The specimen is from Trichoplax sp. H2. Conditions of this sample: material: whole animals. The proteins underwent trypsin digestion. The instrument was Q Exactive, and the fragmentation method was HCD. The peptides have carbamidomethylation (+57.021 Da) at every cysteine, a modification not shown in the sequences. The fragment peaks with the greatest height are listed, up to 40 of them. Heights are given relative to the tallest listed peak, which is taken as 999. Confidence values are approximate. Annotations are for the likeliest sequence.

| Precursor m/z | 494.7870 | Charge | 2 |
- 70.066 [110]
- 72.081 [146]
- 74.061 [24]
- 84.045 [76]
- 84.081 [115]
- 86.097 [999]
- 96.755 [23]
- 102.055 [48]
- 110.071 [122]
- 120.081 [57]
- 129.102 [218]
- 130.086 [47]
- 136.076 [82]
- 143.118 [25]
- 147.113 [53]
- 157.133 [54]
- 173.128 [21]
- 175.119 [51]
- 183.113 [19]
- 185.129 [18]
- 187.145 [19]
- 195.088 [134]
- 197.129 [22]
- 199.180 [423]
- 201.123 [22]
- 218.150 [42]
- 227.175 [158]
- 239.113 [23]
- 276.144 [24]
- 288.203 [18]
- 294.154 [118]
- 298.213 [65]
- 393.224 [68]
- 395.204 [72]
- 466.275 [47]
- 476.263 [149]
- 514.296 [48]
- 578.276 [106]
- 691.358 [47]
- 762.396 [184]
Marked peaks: 74.06 Imm-T, 84.08 Imm-K-NH3, 86.10 Imm-L/I, 129.10 y1-H2O, 130.09 y1-NH3, 147.11 y1, 157.13 internal IA-CO, 185.13 internal IA, 199.18 a2, 201.12 y2-NH3, 218.15 y2, 227.18 b2, 298.21 b3, 578.28 y6, 691.36 y7, 762.40 y8
Interpretation: IIALTGSDAK - 0.99
Modified residues: none | Elemental formula: C43H77N11O15 | Calculated mass: 987.5601 Da | Precursor error: -0.6 ppm | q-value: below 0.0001 | From protein: Alanine--tRNA ligase (TRIADDRAFT_23916, B3RVT0) | Protein positions: 749-758 | Order taken from the database: T5-D8